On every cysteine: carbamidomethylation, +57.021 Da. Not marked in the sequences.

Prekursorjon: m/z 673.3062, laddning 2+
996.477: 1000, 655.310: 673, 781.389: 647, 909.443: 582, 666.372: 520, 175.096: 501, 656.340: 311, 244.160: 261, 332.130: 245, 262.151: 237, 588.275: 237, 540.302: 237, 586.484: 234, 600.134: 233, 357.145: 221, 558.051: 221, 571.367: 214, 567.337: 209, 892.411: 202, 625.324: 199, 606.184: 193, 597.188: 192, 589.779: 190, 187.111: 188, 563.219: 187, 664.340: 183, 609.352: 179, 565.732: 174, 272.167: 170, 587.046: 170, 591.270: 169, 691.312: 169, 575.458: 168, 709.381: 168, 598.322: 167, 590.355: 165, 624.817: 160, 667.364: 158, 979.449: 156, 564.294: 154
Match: DSFSQDGSFLSR
Match confidence: 90%
Could also be: -
PTMs: none; Precursor mass error: +2.4 ppm; Protein: AP2 domain transcription factor AP2XI-2 (AP2XI2, A0A125YJB8); Protein positions: 1490-1501; Measured neutral mass: 1344.598 Da
Labelled peaks:
y9	996.477
y7	781.389
y8	909.443
b3-H2O	332.130
y2	262.151
y8-NH3	892.411
y9-NH3	979.449

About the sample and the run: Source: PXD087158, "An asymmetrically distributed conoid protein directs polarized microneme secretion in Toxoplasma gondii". The specimen is from Toxoplasma gondii ME49. Proximity-labelling proteomics in Toxoplasma gondii to map protein neighbourhoods of the inner conoid. CF5-TurboID samples were compared with cytosolic TurboID controls, and N- and C-terminal ICAT TurboID fusions were compared with matching controls, with two to three biological replicates each. Sample conditions: extract: streptavidin enrichment of biotinylated proteins, in-gel tryptic digest. Peptides were produced with trypsin as the protease.